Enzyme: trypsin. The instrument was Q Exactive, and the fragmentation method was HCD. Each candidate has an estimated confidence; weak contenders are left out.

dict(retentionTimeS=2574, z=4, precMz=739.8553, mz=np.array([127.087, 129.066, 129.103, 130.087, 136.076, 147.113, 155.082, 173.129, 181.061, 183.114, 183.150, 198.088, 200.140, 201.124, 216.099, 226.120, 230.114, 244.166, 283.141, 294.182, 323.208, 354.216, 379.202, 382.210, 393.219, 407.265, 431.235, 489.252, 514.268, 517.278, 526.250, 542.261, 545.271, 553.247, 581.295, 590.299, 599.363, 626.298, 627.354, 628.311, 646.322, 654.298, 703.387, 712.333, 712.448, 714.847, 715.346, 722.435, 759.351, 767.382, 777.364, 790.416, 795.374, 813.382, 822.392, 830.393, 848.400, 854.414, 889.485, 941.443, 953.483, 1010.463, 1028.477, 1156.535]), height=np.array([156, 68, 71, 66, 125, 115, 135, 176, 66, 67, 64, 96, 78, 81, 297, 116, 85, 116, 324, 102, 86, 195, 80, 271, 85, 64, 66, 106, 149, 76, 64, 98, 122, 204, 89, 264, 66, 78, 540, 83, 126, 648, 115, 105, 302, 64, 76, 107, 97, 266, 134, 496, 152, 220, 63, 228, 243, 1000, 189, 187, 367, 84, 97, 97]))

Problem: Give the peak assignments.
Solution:
* 854.414 = y7
* 654.298 = y5
* 790.416 = y7-64
* 953.483 = y8
* 283.141 = b3
* 216.099 = QS internal
* 382.210 = b4
* 767.382 = y6
* 590.299 = y5-64
* 848.400 = b8
* 830.393 = b8-18
* 553.247 = y4
* 354.216 = a4
* 889.485 = y8-64
* 173.129 = SI-28 internal
* 127.087 = a2
* 155.082 = b2
* 777.364 = b7
* 646.322 = b6
* 136.076 = imm. Y
* 545.271 = b5
* 226.120 = PQ internal
* 147.113 = y1
* 703.387 = y6-64
* 489.252 = y4-64
* 712.333 = PPKEEM internal
* 759.351 = b7-18
* 198.088 = QS-18 internal
* 581.295 = PPKEE internal
* 323.208 = PPK internal
* 230.114 = TQ internal
* 393.219 = y3
* 628.311 = b6-18
* 201.124 = SI internal
* 715.346 = b13(2+) M+1
* 517.278 = a5
* 129.103 = y1-18
* 183.114 = SI-18 internal
* 130.087 = y1-17
* 714.847 = b13(2+)

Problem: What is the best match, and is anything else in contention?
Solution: GPQVYTMAPPKEEMTQSQVSITC[Carbamidomethyl]M[Oxidation]VK (prob. 99%)